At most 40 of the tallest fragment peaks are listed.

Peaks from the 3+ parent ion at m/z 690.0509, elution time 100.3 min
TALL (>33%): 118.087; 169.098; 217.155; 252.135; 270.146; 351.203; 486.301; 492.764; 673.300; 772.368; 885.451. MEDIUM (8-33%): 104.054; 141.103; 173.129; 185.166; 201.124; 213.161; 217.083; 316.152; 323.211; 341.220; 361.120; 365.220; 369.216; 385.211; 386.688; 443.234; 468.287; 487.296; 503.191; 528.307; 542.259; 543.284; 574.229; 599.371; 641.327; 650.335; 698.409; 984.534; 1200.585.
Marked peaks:
104.05 → immonium M
118.09 → y1+
141.10 → internal PA-CO
169.10 → internal PA
173.13 → internal VT-CO
185.17 → internal VL-CO
201.12 → internal VT
213.16 → internal VL
217.08 → internal TD
217.16 → y2+
252.14 → internal PAT-H2O
270.15 → internal PAT
316.15 → internal VTD
341.22 → internal AAVV
361.12 → b4+
369.22 → internal PATV
385.21 → internal DVAV
468.29 → y5-H2O+
486.30 → y5+
503.19 → b6+
574.23 → b7+
599.37 → y6+
673.30 → b8+
772.37 → b9+
885.45 → b10+
984.53 → b11+
1200.59 → b13+
Peptide call: MGGDAAAVVLVTDVAVLPATVV
Reliability: 99%
Calculated monoisotopic mass: 2067.1286 Da
Bond coverage: 12 of 21
From protein: Anamorsin homolog (Mp_5g14280, A0AAF6BI97)
Residues: 1-22
Observed mass: 2067.131 Da
Specificity: one end was not made by the enzyme

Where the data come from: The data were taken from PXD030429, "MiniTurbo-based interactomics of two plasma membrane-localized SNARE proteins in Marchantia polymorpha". Source organism: Marchantia polymorpha. The protein sample was treated with trypsin for digestion. Spectra were acquired by HCD fragmentation; the instrument was Q Exactive.